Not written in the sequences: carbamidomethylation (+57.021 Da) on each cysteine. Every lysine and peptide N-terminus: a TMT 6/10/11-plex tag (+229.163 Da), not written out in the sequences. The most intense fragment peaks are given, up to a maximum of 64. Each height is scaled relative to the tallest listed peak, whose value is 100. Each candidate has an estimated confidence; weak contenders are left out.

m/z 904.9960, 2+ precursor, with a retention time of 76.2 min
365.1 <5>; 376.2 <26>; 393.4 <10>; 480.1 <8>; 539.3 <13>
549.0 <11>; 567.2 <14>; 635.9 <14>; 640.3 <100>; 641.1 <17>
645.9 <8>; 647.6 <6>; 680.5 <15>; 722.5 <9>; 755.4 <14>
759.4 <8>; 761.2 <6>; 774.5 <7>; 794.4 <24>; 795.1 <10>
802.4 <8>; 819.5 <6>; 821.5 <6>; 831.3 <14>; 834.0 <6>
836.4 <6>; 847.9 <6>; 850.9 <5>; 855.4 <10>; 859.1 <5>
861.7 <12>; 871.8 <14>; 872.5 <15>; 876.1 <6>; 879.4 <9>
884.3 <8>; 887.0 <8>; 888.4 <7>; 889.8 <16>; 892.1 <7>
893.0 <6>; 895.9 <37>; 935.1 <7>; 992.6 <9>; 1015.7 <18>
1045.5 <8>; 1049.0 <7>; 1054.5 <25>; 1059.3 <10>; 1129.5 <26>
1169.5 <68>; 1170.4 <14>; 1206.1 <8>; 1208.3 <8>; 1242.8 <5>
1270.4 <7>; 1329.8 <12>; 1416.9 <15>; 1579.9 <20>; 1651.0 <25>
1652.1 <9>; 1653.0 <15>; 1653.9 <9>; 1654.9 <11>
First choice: YSSLNLFDTYK - 99%
Matched intensity: 50% | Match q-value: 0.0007 | Neutral mass: 1807.977 Da
Ions assigned: y1 = 376.2, y3 = 640.3, y4 = 755.4, y6 = 1015.7, y7 = 1129.5, y9 = 1329.8, y10 = 1416.9, b3 = 567.2, b4 = 680.5, b5 = 794.4, b7 = 1054.5, b8 = 1169.5, a1 = 365.1, y2 or a3 = 539.3, precursor-H2O 2+ = 895.9, y3 isotope = 641.1, b8 isotope = 1170.4

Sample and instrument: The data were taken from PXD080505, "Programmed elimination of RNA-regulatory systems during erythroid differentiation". Species listed for the study: Homo sapiens and Mus musculus. Sample details: material: sorted blood reticulocytes; method: TMT multiplexed, SPS-MS3 with FAIMS; fraction: BPRP fraction 04. Proteolytic enzyme: trypsin. The technique used to fragment the peptides was CID. Fragment m/z values are accurate only to about 0.5.